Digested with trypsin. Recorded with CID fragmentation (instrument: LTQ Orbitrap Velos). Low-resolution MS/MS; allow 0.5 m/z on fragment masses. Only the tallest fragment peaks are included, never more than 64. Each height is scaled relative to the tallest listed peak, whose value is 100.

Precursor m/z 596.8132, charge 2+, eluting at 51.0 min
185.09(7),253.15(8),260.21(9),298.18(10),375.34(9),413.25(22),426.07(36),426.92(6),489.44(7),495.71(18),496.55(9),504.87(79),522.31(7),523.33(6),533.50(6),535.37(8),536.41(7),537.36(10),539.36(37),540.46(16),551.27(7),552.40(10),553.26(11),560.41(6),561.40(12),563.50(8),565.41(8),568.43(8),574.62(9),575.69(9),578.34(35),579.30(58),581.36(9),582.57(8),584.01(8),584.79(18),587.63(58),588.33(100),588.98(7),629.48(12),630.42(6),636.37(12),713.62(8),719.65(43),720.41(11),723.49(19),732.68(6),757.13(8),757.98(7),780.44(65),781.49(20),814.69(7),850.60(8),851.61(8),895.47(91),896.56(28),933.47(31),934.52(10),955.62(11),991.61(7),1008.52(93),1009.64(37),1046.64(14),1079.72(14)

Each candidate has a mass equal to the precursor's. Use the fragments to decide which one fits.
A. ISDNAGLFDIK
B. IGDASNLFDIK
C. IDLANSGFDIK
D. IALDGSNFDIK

The answer is D.

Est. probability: 0.99
What each peak is: 260.21 = y(2) +IK, 375.34 = y(3) +D, 522.31 = y(4) +F, 636.37 = y(5) +N, 723.49 = y(6) +S, 780.44 = y(7) +G, 895.47 = y(8) +D, 1008.52 = y(9) +L, 504.87 = y(9)++, 1079.72 = y(10) +A, 185.09 = b(2) +IA, 298.18 = b(3) +L, 413.25 = b(4) +D, 933.47 = b(9), 1046.64 = b(10) +I, 991.61 = y(9)-NH3, 539.36 = b(6)-H2O, 587.63 = p-H2O++, 781.49 = y(7) M+1, 896.56 = y(8) M+1, 934.52 = b(9) M+1, 1009.64 = y(9) M+1